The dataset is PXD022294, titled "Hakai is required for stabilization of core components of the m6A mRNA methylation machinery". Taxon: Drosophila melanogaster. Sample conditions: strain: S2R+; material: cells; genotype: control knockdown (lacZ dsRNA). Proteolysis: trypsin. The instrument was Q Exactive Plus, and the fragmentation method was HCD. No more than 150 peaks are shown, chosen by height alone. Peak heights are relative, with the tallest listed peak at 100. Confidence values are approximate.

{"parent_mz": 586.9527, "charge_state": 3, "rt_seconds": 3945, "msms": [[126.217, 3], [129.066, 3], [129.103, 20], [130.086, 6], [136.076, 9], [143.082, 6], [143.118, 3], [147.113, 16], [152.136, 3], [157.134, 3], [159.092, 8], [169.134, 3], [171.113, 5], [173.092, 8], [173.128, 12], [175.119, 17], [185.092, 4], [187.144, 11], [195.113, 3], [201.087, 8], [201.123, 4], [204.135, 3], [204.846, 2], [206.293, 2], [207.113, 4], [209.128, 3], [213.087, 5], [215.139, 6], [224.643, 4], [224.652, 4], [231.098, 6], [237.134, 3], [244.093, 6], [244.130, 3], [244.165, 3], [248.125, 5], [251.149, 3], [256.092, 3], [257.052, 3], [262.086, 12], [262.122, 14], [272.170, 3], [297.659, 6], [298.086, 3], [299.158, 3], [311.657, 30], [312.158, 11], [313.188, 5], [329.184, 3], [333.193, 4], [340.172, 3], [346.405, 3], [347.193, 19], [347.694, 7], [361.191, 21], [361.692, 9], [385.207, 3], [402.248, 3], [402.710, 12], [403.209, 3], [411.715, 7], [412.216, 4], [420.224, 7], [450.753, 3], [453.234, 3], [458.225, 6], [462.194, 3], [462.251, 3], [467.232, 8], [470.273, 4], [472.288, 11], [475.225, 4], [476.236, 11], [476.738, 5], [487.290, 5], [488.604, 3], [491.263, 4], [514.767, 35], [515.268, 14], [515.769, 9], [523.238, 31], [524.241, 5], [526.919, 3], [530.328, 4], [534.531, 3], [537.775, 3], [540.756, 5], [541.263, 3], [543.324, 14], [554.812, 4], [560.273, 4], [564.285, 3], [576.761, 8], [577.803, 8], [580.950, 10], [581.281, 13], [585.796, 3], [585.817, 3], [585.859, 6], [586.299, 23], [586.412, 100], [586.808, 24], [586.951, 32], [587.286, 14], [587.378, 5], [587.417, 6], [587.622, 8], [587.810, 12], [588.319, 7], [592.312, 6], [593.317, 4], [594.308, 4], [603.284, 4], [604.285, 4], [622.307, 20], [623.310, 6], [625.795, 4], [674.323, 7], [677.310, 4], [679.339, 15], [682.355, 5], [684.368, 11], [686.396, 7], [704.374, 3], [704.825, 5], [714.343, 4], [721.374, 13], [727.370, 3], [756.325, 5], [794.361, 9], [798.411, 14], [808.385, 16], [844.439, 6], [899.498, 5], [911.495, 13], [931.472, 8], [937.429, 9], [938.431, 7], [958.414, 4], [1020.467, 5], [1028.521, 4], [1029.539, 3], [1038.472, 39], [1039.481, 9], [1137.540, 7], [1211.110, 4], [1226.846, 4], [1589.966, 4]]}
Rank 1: DNRHVVTEESTASWK (0.99)
Mods: none; Molecular formula: C74H115N23O27; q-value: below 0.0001; Precursor neutral mass: 1757.836 Da
Annotated peaks:
- y9, 1038.472
- precursor^3, 586.951
- b4, 523.238
- b5^2, 311.657
- b6^2, 361.191
- y1-H2O, 129.103
- b5, 622.307
- y1, 147.113
- y7, 808.385
- y6, 679.339
- precursor^3 13C, 587.286
- b4^2, 262.122
- b6, 721.374
- precursor-NH3^3, 581.281
- int(VT-CO), 173.128
- b7-H2O^2, 402.710
- b8^2, 476.236
- b5^2 13C, 312.158
- precursor-H2O^3, 580.950
- y8, 937.429
- y9 13C, 1039.481
- b6^2 13C, 361.692
- b8-H2O^2, 467.232
- immonium W, 159.092
- int(TA), 173.092
- precursor^3 13C2, 587.622
- y10, 1137.540
- b7^2, 411.715
- y8 13C, 938.431
- y3, 420.224
- y1-NH3, 130.086
- b5 13C, 623.310
- y5, 592.312
- int(TE), 231.098
- int(TE-H2O), 213.087
- b9^2, 540.756
- y9-H2O, 1020.467
- b8^2 13C, 476.738
- b4 13C, 524.241
- b13-H2O^2, 704.825
- a5, 594.308
- y10-H2O^2, 560.273
- int(VT), 201.123
- y2, 333.193
- b11-H2O^2, 625.795
- y4, 491.263
- b7^2 13C, 412.216
- y5 13C, 593.317
- int(HV), 237.134
- y6^2, 340.172
- b7-H2O^2 13C, 403.209